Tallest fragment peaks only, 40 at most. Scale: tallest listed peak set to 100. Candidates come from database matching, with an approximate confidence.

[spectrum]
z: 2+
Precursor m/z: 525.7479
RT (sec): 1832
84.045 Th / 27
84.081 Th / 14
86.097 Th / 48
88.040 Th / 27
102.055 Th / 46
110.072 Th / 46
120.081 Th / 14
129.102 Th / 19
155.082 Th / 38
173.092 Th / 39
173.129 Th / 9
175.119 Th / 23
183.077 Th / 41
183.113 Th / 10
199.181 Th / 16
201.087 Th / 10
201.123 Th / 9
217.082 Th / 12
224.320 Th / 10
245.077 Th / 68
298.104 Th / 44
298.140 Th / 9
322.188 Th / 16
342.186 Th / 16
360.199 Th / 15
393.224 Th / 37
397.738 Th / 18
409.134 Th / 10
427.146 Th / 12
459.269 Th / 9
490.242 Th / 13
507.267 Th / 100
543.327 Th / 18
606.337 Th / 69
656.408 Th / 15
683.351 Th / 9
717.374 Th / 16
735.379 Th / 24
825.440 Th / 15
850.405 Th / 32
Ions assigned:
  84.05 Imm-E-H2O
  88.04 Imm-D
  102.06 a1+
  120.08 Imm-F
  173.09 a2+
  183.08 b2-H2O+
  201.09 b2+
  217.08 DE-CO internal
  245.08 DE internal
  298.10 b3-H2O+
  322.19 y2+
  342.19 NAR internal
  393.22 y3+
  427.15 b4-H2O+
  490.24 y4-NH3+
  507.27 y4+
  606.34 y5+
  717.37 y6-H2O+
  735.38 y6+
  850.41 y7+
Candidate peptides: {"EADEVNARF": "firm"}
Mass error: +3.3 ppm
Intensity explained: 65%
Cleavages seen: 6 of 8
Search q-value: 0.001
Cleavage: one end was not made by the enzyme
Order taken from the database: E1-A2, R8-F9

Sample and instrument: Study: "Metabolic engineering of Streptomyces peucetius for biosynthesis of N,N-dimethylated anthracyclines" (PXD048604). The analysed material came from Streptomyces peucetius subsp. caesius. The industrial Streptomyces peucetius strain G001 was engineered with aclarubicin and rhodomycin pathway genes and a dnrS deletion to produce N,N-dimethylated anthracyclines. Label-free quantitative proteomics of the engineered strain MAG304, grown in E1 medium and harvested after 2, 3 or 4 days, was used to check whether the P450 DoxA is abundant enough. The digest was prepared with trypsin. Setup: Q Exactive HF, HCD.